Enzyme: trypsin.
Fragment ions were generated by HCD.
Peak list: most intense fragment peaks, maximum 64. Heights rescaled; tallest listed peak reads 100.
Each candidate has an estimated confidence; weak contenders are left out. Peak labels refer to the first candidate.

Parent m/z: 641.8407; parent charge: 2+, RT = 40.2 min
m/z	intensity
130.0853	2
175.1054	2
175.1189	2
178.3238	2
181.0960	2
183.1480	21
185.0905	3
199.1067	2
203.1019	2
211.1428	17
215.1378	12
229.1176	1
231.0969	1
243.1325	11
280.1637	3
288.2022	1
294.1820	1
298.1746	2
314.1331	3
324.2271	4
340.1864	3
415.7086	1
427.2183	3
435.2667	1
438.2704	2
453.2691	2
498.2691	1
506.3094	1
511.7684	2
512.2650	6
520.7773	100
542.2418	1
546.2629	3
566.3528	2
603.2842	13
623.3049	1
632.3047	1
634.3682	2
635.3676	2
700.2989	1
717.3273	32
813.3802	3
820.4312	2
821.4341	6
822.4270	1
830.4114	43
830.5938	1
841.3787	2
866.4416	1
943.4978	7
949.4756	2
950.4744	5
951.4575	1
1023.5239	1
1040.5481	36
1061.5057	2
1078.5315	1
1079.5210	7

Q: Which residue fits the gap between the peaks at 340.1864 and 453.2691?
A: A residue mass of 113.0841, that of leucine or isoleucine (L/I), matches the observed gap of 113.0827.

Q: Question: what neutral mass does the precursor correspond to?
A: The value is 1281.667 Da, the product of (m/z − 1.00728) and 2.

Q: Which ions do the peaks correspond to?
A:
  175.12 y1+
  183.15 internal PI-CO
  211.14 internal PI
  215.14 a2+
  243.13 b2+
  324.23 internal PII
  340.19 b3+
  415.71 y8++
  438.27 internal PIIN
  453.27 b4+
  511.77 y10-H2O++
  512.27 y10-NH3++
  520.78 y10++
  546.26 y5+
  566.35 b5+
  603.28 y6+
  700.30 y7-NH3+
  717.33 y7+
  813.38 y8-NH3+
  830.41 y8+
  943.50 y9+
  1023.52 y10-NH3+
  1040.55 y10+

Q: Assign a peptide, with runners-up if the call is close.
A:
  LEPIINGGGQER: 99%
Apparently also in the isolation window: TTEEGEQAFLR [z=2] - b2+ 203.10, y2+ 288.20, y4+ 506.31, y5+ 634.37, y7+ 820.43, y8+ 949.48